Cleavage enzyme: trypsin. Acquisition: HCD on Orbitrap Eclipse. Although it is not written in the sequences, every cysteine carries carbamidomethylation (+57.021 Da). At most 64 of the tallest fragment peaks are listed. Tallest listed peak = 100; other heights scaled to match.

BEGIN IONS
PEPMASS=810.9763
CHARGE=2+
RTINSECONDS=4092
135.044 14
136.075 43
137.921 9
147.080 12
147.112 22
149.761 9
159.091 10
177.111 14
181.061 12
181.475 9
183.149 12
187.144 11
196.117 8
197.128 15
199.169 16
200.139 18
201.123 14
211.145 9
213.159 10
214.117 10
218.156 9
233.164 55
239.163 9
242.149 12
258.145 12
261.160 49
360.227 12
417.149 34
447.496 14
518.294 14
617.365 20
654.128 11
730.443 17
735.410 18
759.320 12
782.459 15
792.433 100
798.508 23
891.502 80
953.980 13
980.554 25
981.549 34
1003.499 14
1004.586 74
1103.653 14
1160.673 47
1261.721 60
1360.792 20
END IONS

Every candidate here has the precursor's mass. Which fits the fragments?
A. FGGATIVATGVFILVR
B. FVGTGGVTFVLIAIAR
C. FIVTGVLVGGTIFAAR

(C)

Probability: 99%
Assignments:
internal VT: 201.123
internal IV: 213.159
internal VGG: 214.117
a2: 233.164
internal VTG: 258.145
b2: 261.160
b3: 360.227
b5: 518.294
b6: 617.365
b7: 730.443
y7: 735.410
y8: 792.433
y9: 891.502
y10: 1004.586
y11: 1103.653
y12: 1160.673
y13: 1261.721
y14: 1360.792